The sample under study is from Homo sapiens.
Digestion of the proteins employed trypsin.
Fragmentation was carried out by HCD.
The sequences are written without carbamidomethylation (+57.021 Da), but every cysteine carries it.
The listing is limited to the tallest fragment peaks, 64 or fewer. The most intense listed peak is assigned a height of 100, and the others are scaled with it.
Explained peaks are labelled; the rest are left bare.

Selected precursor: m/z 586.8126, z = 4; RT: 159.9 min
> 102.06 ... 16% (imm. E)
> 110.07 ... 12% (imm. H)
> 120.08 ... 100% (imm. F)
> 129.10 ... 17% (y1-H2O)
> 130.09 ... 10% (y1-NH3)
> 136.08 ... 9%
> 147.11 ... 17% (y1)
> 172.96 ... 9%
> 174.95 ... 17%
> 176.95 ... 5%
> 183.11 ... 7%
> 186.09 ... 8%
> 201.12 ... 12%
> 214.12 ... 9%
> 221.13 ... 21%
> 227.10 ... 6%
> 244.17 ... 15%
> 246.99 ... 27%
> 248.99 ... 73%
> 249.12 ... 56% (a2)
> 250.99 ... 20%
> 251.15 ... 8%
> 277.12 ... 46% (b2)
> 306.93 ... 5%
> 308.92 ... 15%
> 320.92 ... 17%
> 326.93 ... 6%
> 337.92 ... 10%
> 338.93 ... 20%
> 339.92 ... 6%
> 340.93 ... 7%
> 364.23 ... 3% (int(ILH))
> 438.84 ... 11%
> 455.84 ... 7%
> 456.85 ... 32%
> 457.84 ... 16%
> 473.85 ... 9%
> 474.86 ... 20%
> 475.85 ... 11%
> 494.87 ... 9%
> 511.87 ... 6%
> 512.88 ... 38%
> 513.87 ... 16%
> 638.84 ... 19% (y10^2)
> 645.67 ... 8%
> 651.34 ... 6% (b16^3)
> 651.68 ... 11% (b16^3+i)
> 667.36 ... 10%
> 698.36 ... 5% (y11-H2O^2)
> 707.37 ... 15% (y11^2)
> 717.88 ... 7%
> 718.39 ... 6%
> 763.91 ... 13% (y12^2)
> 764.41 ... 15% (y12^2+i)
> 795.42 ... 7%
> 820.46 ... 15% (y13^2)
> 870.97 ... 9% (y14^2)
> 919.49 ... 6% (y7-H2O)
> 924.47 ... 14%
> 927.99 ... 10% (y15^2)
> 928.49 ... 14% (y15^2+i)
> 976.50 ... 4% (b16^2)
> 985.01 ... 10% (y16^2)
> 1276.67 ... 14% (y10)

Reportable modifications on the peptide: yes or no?
Modifications to report: none.

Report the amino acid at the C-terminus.
Lysine, i.e. K.

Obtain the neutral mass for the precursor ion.
It comes to 2343.221 Da, via (m/z − 1.00728) × 4.

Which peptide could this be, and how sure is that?
FEVNNTILHPEIVECRVFK
Chance of being right: 99%

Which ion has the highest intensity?
m/z: 120.08 | Ion: imm. F | Description: the immonium ion of phenylalanine

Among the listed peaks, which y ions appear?
y1, y10, y11, y12, y13, y14, y15 and y16.

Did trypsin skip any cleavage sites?
1 missed, following R16.

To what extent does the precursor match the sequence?
The deviation from the calculated m/z of 586.8084 is +7.1 ppm.